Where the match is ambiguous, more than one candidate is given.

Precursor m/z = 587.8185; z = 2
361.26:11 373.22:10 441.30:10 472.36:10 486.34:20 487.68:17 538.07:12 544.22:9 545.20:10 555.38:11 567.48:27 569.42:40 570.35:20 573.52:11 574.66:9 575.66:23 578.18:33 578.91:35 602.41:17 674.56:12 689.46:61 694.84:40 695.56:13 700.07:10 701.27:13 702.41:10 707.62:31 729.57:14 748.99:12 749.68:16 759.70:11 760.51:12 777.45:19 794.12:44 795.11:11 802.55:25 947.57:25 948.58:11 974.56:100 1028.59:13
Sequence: SLGDLSDIVQK
Probability correct: 99%
Elemental formula: C50H87N13O19
Theoretical neutral mass: 1173.6241 Da
Precursor mass error: -1.4 ppm
Matched intensity: 35%
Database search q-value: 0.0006
Neutral mass: 1173.622 Da
Order not fixed by the main ion series: S1-L2, G3-D4, D7-Q10
Ion assignments: b4 (373.22) | b5 (486.34) | b6-H2O (555.38) | p-H2O^2 (578.91) | y5 (602.41) | y6 (689.46) | y7 (802.55) | y9 (974.56) | b10 (1028.59)

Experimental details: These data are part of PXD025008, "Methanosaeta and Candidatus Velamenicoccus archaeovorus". Conditions of this sample: run type: fraction series; organism: Methanosaeta and Candidatus Velamenicoccus archaeovorus (enrichment culture); material: cells; medium: methanogenic medium with limonene as carbon source; fraction: gel slice 10. Proteins were proteolysed with trypsin. Which instrument and fragmentation? LTQ Orbitrap Velos and CID. Fragment m/z values are accurate only to about 0.5.